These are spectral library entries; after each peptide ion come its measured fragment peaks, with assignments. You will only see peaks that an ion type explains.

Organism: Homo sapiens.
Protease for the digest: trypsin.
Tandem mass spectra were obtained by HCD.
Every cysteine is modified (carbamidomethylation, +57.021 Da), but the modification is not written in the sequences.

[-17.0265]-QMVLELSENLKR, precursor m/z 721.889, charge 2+
101.072 33 [immonium Q]
102.055 40 [immonium E]
175.119 320 [y(1)]
185.164 106 [int. VL-CO]
201.124 30 [int. LS]
213.159 87 [int. VL]
215.140 101 [int. LE-CO]
243.134 457 [int. LE]
303.214 52 [y(2)]
314.153 176 [a(3)]
342.148 646 [b(3)]
342.203 82 [int. VLE]
356.217 25 [int. LEL]
427.239 186 [a(4)]
430.254 134 [y(7)(2+)]
455.233 449 [b(4)]
485.769 137 [y(8)-H2O(2+)]
494.774 118 [y(8)(2+)]
530.342 113 [y(4)]
551.317 333 [y(9)(2+)]
584.274 338 [b(5)]
600.848 92 [y(10)(2+)]
659.387 167 [y(5)]
712.882 50 [precursor-H2O(2+)]
713.378 137 [precursor-NH3(2+)]
729.385 36 [y(6)-NH3]
746.415 999 [y(6)]
842.478 45 [y(7)-NH3]
859.499 886 [y(7)]
988.540 692 [y(8)]
1101.623 235 [y(9)]
Probability correct: 99%

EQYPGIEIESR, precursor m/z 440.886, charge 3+
102.055 731 [a(1)]
112.087 76 [immonium R-NH3]
136.075 935 [immonium Y]
155.081 228 [int. PG]
158.092 197 [y(1)-NH3]
175.119 564 [y(1)]
215.138 227 [int. IE-CO]
217.081 83 [int. ES]
225.123 132 [int. IE-H2O]
240.097 268 [b(2)-H2O]
243.133 102 [int. IE]
245.124 142 [y(2)-NH3]
252.641 87 [y(4)(2+)]
258.108 248 [b(2)]
262.150 999 [y(2)]
268.164 112 [int. PGI]
318.144 245 [int. YPG]
373.182 186 [y(3)-H2O]
391.193 838 [y(3)]
397.208 210 [int. PGIE]
403.160 398 [b(3)-H2O]
421.170 174 [b(3)]
450.740 88 [y(8)(2+)]
500.214 98 [b(4)-H2O]
504.277 799 [y(4)]
557.232 99 [b(5)-H2O]
575.244 160 [b(5)]
615.310 345 [y(5)-H2O]
633.319 665 [y(5)]
688.325 79 [b(6)]
803.418 82 [y(7)]
Probability correct: 99%

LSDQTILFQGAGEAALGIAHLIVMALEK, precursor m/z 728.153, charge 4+
101.072 235 [immonium Q]
110.072 53 [immonium H]
120.082 999 [immonium F]
129.066 55 [int. GA]
129.103 97 [y(1)-H2O]
147.113 174 [y(1)]
173.129 48 [a(2)]
186.088 56 [int. QG]
187.072 135 [int. GE]
201.124 98 [b(2)]
215.140 41 [int. TI]
227.176 37 [int. IL]
233.166 99 [int. LF-CO]
242.149 45 [int. ALG]
258.109 123 [int. AGE]
258.148 38 [y(2)-H2O]
261.161 95 [int. LF]
276.132 170 [int. FQ]
329.146 43 [int. AGEA]
333.154 37 [int. FQG]
444.212 42 [b(4)]
460.277 42 [y(4)]
527.246 155 [b(5)-H2O]
545.252 98 [b(5)]
591.316 59 [y(5)]
640.328 140 [b(6)-H2O]
647.885 205 [y(12)(2+)]
658.344 271 [b(6)]
704.432 185 [y(13)(2+)]
739.939 224 [y(14)(2+)]
753.412 56 [b(7)-H2O]
771.424 200 [b(7)]
775.460 247 [y(15)(2+)]
775.958 264 [y(15)(2+) M+1]
803.470 53 [y(7)]
839.984 43 [y(16)(2+)]
868.493 284 [y(17)(2+)]
904.001 98 [y(18)(2+)]
916.548 41 [y(8)]
932.526 371 [y(19)(2+)]
933.026 480 [y(19)(2+) M+1]
988.035 113 [y(20)-NH3(2+)]
1053.600 104 [y(9)]
1124.655 166 [y(10)]
1294.748 141 [y(12)]
1407.828 37 [y(13)]
Probability correct: 99%

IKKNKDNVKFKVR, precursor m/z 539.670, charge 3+
120.081 102 [immonium F]
175.119 305 [y(1)]
242.186 108 [b(2)]
339.229 85 [y(5)(2+)]
402.284 138 [y(3)]
445.783 119 [y(7)(2+)]
459.280 87 [y(11)(3+)]
501.976 383 [y(12)(3+)]
533.664 94 [precursor-H2O(3+)]
549.352 457 [y(4)]
567.343 97 [y(9)(2+)]
615.855 84 [y(10)-NH3(2+)]
624.365 378 [y(10)(2+)]
677.450 281 [y(5)]
679.903 260 [y(11)-NH3(2+)]
688.413 999 [y(11)(2+)]
752.461 236 [y(12)(2+)]
890.561 124 [y(7)]
1005.589 138 [y(8)]
1133.682 81 [y(9)]
Probability correct: 99%

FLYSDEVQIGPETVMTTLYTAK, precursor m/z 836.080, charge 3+
120.081 313 [immonium F]
129.103 97 [y(1)-H2O]
130.087 69 [y(1)-NH3]
136.076 268 [immonium Y]
147.113 76 [y(1)]
199.108 58 [int. PE-CO]
201.123 58 [y(2)-NH3]
218.150 133 [y(2)]
227.103 143 [int. PE]
233.165 438 [a(2)]
242.151 89 [int. QI]
261.160 256 [b(2)]
284.124 125 [int. GPE]
310.141 229 [int. PET-H2O]
319.199 151 [y(3)]
328.151 89 [int. PET]
385.175 88 [int. GPET]
390.712 63 [y(7)-NH3(2+)]
424.225 72 [b(3)]
482.265 126 [y(4)]
668.844 91 [y(12)-H2O(2+)]
677.850 125 [y(12)(2+)]
696.393 284 [y(6)]
755.322 314 [b(6)]
797.443 543 [y(7)]
854.395 129 [b(7)]
928.481 999 [y(8)]
982.457 328 [b(8)]
1009.530 104 [y(9)-H2O]
1027.554 363 [y(9)]
1095.541 118 [b(9)]
1128.596 300 [y(10)]
1354.703 243 [y(12)]
1411.706 373 [y(13)]
Probability correct: 90%